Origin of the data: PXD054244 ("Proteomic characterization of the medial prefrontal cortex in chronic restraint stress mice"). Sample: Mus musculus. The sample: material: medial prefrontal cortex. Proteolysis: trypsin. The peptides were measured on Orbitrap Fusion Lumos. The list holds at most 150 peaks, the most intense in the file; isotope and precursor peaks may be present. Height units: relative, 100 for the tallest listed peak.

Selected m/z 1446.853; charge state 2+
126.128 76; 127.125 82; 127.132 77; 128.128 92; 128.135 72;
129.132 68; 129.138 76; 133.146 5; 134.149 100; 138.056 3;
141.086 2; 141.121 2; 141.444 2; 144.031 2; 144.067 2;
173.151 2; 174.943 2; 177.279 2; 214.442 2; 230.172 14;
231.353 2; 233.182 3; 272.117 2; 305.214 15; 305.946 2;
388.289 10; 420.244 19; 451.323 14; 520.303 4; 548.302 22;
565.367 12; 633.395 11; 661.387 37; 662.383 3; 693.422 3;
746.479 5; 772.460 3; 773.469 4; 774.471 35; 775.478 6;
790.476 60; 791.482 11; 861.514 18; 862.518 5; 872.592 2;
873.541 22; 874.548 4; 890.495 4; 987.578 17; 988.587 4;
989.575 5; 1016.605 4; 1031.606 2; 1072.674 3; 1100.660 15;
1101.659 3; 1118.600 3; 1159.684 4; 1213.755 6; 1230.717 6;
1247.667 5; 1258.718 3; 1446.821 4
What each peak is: 451.323 -> y1 +K[TMTpro], 565.367 -> y2 +N, 693.422 -> y3 +Q, 790.476 -> y4 +P, 861.514 -> y5 +A, 989.575 -> y6 +Q, 1247.667 -> y8 +EE, 420.244 -> b1 +[TMTpro]-D, 548.302 -> b2 +Q, 661.387 -> b3 +L, 774.471 -> b4 +I, 873.541 -> b5 +V, 987.578 -> b6 +N, 1100.660 -> b7 +L, 1213.755 -> b8 +L, 1016.605 -> b12++, 520.303 -> a2, 633.395 -> a3, 746.479 -> a4, 1072.674 -> a7, 305.214 -> cleaved tag, 126.128 -> reporter ion, 127.125 -> reporter ion, 127.132 -> reporter ion, 128.128 -> reporter ion, 128.135 -> reporter ion, 129.132 -> reporter ion, 129.138 -> reporter ion, 133.146 -> reporter ion, 134.149 -> reporter ion, 775.478 -> b4 iso1, 791.482 -> y4 iso1, 862.518 -> y5 iso1, 874.548 -> b5 iso1, 988.587 -> b6 iso1, 1101.659 -> b7 iso1
Candidate peptides:
#1 [TMTpro]-DQLIVNLLK[TMTpro]EEQAPQNK[TMTpro]: very strong
Chemical formula: C110[13C]21H221N27[15N]6O38
Intensity explained: 92%
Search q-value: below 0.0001
Measured neutral mass: 2891.691 Da